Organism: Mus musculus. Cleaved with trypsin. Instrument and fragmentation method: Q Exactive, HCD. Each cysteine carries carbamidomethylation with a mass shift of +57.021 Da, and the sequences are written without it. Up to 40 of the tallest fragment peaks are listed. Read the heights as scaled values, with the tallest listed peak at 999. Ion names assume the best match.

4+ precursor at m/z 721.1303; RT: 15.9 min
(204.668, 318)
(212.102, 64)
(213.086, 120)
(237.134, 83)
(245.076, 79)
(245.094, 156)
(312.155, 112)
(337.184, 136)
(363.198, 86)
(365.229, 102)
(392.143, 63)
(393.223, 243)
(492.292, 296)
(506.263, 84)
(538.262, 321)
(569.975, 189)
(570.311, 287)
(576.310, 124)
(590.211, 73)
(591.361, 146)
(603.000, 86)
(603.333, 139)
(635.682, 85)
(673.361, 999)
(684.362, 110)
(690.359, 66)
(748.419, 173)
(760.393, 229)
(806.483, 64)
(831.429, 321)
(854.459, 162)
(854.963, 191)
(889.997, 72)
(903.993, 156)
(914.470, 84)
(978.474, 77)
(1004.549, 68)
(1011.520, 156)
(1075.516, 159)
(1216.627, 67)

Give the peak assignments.
363.20: y(3)
576.31: y(5)
673.36: y(6)
337.18: y(6)++
760.39: y(7)
831.43: y(8)
978.47: y(9)
1075.52: y(10)
538.26: y(10)++
393.22: b(4)
492.29: b(5)
591.36: b(6)
806.48: b(8)
748.42: b(14)++
854.46: b(16)++
569.98: b(16)+++
903.99: b(17)++
603.00: b(17)+++
684.36: b(19)+++
914.47: y(9)-CH4SO
1011.52: y(10)-CH4SO
506.26: y(10)-CH4SO++
365.23: a(4)
212.10: internal-PN
213.09: internal-PD
237.13: internal-HV
245.09: internal-PM(+15.99)
312.16: internal-PDV
690.36: internal-PVQEVH
570.31: b(16)+++ isotope
603.33: b(17)+++ isotope
854.96: b(16)++ isotope

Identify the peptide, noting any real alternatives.
AALHVVSKPVQEVHPDVPM(+15.99)ASPNVSTR, 99%

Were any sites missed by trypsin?
No missed sites.

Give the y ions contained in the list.
y3, y5, y6, y7, y8, y9 and y10.